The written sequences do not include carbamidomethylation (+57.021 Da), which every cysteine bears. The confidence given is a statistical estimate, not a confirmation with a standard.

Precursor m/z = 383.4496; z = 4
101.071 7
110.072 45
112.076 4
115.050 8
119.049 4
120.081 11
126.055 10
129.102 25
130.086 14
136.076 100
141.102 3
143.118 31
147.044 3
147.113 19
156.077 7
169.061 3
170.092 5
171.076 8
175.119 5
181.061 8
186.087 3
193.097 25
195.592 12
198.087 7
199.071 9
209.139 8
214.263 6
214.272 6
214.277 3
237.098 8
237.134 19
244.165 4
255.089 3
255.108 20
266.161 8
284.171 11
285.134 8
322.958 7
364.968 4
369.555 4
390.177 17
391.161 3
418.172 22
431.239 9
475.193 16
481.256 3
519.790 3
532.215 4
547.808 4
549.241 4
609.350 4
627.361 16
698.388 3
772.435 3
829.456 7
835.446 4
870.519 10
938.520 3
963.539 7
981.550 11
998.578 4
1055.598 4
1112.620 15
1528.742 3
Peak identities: 147.113 -> y1 +K, 284.171 -> y2 +H, 431.239 -> y3 +F, 870.519 -> y7, 998.578 -> y8 +Q, 1055.598 -> y9 +G, 1112.620 -> y10 +G, 199.071 -> b2 +[-17.0265]-QS, 129.102 -> y1-H2O, 130.086 -> y1-NH3, 266.161 -> y2-H2O, 981.550 -> y8-NH3, 519.790 -> y9-NH3++, 547.808 -> y10-H2O++, 181.061 -> b2-H2O, 171.076 -> a2, 115.050 -> internal-GG, 186.087 -> internal-GQ, 285.134 -> internal-FH, 101.071 -> Q immonium, 110.072 -> H immonium, 120.081 -> F immonium, 136.076 -> Y immonium
Top hit: [-17.0265]-QSGYGGQTKPIFHK
Confidence: high, 99%
Modified residues: cyclisation to pyroglutamate on the N-terminus | Formula: C70H103N19O20 | Theoretical neutral mass: 1529.7627 Da | Cleavages seen: 8 of 13 | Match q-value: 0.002 | Neutral mass: 1529.769 Da

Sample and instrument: Sample species: Nicotiana benthamiana. The sample: material: leaf; extract: streptavidin-enriched biotinylated proteins; treatment: biotin labelling; method: Q Exactive HF, top7; pooled peak list. Protease for the digest: trypsin. Processing: isotope clusters collapsed and converted to charge 1; other peaks left as measured.